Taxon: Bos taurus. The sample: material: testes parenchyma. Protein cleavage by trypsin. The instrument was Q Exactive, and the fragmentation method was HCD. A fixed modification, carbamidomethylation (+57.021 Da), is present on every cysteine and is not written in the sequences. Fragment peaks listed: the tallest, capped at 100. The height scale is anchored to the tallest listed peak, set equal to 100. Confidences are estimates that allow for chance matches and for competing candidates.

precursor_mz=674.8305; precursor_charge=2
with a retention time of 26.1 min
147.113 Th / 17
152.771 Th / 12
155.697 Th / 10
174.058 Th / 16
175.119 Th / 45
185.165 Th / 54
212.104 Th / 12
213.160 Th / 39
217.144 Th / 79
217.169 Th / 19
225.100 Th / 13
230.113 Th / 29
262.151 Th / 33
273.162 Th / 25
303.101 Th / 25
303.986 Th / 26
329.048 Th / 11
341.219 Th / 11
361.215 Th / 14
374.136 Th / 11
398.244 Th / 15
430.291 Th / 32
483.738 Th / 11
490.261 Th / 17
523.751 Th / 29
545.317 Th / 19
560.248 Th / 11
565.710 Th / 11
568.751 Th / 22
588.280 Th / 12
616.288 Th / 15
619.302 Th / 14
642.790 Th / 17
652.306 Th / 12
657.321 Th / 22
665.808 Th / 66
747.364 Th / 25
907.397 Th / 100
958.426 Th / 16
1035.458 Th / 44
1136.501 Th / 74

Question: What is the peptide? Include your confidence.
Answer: VLTQCQEEVSR
Conf.: 0.99
Alternatives: none

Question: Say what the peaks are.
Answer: 175.119 (y1), 185.165 (a2), 212.104 (internal TQ-H2O), 213.160 (b2), 230.113 (internal TQ), 262.151 (y2), 361.215 (y3), 490.261 (y4), 560.248 (y9-NH3^2), 568.751 (y9^2), 616.288 (y10-H2O^2), 619.302 (y5), 747.364 (y6), 907.397 (y7), 1035.458 (y8), 1136.501 (y9)